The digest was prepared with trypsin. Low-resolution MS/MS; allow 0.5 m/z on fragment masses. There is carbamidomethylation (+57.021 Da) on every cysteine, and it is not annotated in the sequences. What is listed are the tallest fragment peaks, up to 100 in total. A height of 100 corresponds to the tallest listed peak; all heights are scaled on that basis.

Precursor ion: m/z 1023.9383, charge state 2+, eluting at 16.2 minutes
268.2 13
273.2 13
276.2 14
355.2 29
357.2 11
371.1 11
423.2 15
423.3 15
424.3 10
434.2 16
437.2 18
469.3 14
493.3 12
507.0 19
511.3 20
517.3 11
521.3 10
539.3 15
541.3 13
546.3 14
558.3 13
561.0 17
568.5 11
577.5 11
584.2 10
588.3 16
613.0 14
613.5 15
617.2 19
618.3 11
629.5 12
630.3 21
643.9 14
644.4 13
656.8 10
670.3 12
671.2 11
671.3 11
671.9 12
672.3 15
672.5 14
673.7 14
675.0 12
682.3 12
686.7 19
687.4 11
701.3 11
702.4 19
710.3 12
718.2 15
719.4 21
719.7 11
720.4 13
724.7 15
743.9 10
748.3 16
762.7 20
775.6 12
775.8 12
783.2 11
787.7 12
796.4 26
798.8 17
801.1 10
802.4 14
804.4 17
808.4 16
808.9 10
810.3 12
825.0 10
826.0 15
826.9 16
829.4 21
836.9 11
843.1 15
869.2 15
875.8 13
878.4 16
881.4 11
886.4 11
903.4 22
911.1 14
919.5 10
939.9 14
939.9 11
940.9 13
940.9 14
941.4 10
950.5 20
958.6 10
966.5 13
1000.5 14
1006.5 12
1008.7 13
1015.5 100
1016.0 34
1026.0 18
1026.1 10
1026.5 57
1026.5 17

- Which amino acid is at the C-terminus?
  That is arginine (R).

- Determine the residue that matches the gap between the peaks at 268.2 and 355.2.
  For a gap of 87.0, the match is serine (S), with residue mass 87.0.

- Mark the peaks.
  355.2: b_4, 796.4: y_6, 903.4: b_9, 423.2: y_3, 539.3: b_6-NH3, 276.2: y_2, 802.4: b_8, 469.3: b_5, 268.2: b_3, 670.3: b_7-NH3, 687.4: b_7

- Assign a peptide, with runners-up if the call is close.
  PAVSNSMDTSNFDEEFTR (99%)

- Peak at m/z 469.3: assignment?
  The peak at m/z 469.3 is assigned to b_5, which represents the first 5 residues (PAVSN), charge 1+.

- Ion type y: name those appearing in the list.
  y2, y3 and y6.

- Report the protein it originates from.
  Serine/threonine-protein kinase YPK1 (YPK1, P12688), residues 621 to 638.